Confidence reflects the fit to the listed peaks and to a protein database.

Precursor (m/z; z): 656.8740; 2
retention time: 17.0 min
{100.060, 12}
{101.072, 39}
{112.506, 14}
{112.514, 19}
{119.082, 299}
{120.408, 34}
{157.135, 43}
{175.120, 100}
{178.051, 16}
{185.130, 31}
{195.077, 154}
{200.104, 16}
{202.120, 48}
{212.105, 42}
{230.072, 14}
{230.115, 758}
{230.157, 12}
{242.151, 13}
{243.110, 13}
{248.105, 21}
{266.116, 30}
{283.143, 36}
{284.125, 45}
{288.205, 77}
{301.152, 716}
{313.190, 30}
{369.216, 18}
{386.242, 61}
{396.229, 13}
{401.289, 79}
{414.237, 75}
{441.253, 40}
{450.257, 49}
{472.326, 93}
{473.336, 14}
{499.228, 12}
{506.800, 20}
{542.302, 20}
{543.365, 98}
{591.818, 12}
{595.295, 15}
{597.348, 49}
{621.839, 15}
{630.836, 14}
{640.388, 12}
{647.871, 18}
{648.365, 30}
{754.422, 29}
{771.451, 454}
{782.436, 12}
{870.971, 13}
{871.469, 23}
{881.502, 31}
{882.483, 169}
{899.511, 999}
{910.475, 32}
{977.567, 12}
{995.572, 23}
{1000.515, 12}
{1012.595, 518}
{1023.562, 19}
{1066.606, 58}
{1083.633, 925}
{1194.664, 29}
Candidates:
- TQAIQNNAALLR (confidence 99%)
Molecular formula: C55H97N19O18 | Bonds covered: 9 of 11 | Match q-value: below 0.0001 | Source protein: Lactate utilization protein B (DEACI_1100, A0A8S0XVQ3) | Protein positions: 62-73 | Observed mass: 1311.733 Da | Stretches of unproven order: T1-Q2
Fragment annotation: y1 +R (175.120), y2 +L (288.205), y3 +L (401.289), y4 +A (472.326), y5 +A (543.365), y7 +NN (771.451), y8 +Q (899.511), y8++ (450.257), y9 +I (1012.595), y9++ (506.800), y10 +A (1083.633), b2 +TQ (230.115), b3 +A (301.152), b4 +I (414.237), y7-NH3 (754.422), y8-NH3 (882.483), y9-NH3 (995.572), y10-NH3 (1066.606), y11-NH3 (1194.664), b2-H2O (212.105), b3-H2O (283.143), b3-NH3 (284.125), b4-H2O (396.229), a2 (202.120), a4 (386.242), parent-H2O++ (647.871), parent-NH3++ (648.365), internal AI-CO (157.135), internal AI (185.130), internal QA (200.104), internal IQ (242.151), internal QN (243.110), internal QAI (313.190), imm. Q (101.072)

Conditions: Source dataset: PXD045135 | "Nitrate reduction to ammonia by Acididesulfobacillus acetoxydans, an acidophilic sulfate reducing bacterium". The analysed material came from Acididesulfobacillus acetoxydans. Conditions of this sample: strain: DSM 29876; material: cells; medium: anoxic basal medium with glycerol and yeast extract; time: mid-exponential phase; treatment: sulfate as electron acceptor (20 mM sulfate). The digestion used trypsin. Instrument and fragmentation method: Orbitrap Exploris 480, HCD.